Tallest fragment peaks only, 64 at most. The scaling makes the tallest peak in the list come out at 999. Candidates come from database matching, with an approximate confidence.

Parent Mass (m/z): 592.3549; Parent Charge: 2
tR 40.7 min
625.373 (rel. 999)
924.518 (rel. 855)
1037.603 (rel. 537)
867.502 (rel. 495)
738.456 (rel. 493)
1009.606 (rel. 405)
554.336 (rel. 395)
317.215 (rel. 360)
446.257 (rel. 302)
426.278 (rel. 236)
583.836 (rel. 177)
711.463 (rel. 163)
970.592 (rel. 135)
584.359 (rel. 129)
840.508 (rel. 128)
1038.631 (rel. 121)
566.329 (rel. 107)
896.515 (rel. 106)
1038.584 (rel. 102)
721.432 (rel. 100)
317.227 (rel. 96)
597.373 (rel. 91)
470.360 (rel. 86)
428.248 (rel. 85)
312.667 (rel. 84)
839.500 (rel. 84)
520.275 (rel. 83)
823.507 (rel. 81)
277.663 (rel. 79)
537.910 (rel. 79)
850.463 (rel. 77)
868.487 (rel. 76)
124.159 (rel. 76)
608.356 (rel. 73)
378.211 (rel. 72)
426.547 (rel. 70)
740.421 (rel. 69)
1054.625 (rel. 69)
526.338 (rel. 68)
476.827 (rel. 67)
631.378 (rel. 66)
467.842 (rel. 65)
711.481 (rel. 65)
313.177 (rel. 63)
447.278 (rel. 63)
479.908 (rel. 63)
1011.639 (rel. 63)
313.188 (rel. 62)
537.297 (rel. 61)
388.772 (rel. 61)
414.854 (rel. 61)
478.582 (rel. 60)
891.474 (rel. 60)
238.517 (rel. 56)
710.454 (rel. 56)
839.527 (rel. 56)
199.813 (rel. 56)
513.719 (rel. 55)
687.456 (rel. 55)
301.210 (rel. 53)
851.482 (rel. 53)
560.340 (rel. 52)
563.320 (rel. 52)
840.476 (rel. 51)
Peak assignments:
- 317.215: y3 +GLK
- 446.257: y4 +E
- 970.592: y9
- 426.278: b3 +[Carbamidomethyl]-RVL
- 554.336: b4 +Q
- 625.373: b5 +A
- 313.188: b5++
- 738.456: b6 +L
- 867.502: b7 +E
- 924.518: b8 +G
- 1037.603: b9 +L
- 428.248: y4-H2O
- 740.421: y7-H2O
- 721.432: b6-NH3
- 850.463: b7-NH3
- 526.338: a4
- 839.500: a7
- 1009.606: a9
Potential peptides: {"[Carbamidomethyl]-RVLQALEGLK": "80%"}

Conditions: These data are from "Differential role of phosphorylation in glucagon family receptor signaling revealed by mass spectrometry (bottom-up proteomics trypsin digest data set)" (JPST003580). Organism: Homo sapiens. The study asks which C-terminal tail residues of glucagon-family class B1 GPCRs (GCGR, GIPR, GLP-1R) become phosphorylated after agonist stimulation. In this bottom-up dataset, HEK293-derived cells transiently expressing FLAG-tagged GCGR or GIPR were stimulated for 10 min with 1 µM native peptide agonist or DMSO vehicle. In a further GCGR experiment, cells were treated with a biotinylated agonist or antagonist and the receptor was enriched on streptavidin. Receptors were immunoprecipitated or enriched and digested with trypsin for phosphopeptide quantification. Sample conditions: strain: FreeStyle 293-F; material: cells; treatment: vehicle (DMSO); time: 10 min. The digesting enzyme was trypsin.